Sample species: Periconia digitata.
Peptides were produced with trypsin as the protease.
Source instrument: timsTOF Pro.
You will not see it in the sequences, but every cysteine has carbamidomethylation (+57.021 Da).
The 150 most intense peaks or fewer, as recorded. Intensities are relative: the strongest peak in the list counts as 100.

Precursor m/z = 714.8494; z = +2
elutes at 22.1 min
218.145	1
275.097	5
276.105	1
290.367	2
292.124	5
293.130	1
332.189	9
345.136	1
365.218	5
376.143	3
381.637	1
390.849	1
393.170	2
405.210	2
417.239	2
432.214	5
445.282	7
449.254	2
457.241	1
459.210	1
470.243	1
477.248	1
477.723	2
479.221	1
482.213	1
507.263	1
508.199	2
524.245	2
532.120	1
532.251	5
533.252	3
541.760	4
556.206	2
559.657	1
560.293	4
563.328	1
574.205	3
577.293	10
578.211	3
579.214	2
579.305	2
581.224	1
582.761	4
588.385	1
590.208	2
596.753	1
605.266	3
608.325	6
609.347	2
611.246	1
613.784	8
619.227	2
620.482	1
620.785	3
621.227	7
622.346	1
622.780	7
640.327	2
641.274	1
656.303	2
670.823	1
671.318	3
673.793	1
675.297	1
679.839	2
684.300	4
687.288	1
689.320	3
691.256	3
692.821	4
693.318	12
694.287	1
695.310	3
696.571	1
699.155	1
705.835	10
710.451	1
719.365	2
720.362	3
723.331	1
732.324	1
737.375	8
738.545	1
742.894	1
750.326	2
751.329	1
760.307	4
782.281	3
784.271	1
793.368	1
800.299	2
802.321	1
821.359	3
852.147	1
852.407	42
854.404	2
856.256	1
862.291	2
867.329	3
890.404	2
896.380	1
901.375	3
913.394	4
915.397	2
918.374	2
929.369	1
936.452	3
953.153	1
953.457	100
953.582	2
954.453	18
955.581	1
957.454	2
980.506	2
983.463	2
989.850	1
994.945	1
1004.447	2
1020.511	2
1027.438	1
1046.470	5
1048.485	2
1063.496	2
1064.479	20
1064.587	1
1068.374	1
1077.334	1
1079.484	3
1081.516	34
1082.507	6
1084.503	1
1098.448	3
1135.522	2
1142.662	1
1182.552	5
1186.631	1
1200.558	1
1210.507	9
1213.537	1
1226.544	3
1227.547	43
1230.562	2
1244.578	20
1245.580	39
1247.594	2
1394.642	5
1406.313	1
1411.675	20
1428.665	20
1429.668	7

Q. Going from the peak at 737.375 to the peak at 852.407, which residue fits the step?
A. The distance between the peaks is 115.032, which fits the residue mass of aspartate (D), 115.027.

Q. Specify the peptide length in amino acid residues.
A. 12 amino acid residues.

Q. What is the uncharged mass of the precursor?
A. The neutral mass is 1427.684 Da, from (m/z − 1.00728) × 2.

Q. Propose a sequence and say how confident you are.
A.
1. ALYQTDEYINAK	confident, 99%

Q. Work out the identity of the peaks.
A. 218.15 [y2], 332.19 [y3], 445.28 [y4], 737.38 [y6], 852.41 [y7], 953.46 [y8], 1081.52 [y9], 1244.58 [y10], 622.78 [y10^2], 577.29 [b5], 821.36 [b7], 719.37 [y6-H2O], 720.36 [y6-NH3], 1063.50 [y9-H2O], 1064.48 [y9-NH3], 532.25 [y9-H2O^2], 1226.54 [y10-H2O], 1227.55 [y10-NH3], 613.78 [y10-H2O^2], 670.82 [y11-NH3^2], 675.30 [b6-NH3], 1079.48 [b9-H2O], 793.37 [a7], 705.84 [parent-H2O^2], 405.21 [int LYQ], 508.20 [int YQTD], 954.45 [y8+i]

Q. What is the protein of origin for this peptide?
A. Rab GDP dissociation inhibitor (PDIGIT_LOCUS10676, A0A9W4XN06), residues 197 to 208.

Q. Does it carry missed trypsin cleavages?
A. It has none.